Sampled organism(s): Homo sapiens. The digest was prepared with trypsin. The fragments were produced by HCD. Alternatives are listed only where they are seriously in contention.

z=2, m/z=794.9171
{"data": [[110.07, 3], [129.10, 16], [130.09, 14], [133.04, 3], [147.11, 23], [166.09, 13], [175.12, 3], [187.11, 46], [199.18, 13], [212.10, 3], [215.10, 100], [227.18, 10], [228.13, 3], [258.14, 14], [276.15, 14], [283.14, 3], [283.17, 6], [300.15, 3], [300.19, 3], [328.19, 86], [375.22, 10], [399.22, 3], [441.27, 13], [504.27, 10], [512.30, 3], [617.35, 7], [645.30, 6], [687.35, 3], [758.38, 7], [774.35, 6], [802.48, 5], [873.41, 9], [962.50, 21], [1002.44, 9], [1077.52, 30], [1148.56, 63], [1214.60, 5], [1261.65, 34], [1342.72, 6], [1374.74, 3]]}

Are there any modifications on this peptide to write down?
Affirmative: carbamidomethylation on C7.

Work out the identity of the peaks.
215.10 b2, 328.19 b3, 1148.56 y10, 187.11 a2, 1261.65 y11, 1077.52 y9, 147.11 y1, 962.50 y8, 129.10 y1-H2O, 276.15 y2, 130.09 y1-NH3, 258.14 y2-H2O, 199.18 internal II-CO, 441.27 b4, 227.18 internal II, 375.22 y3, 504.27 y4, 617.35 y5, 1214.60 b11, 802.48 y7, 300.19 a3, 1374.74 y12, 133.04 immonium C(cam), 512.30 b5, 300.15 internal IAD

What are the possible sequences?
- DVIIADC[Carbamidomethyl]GKIEVEK [confident, 99%]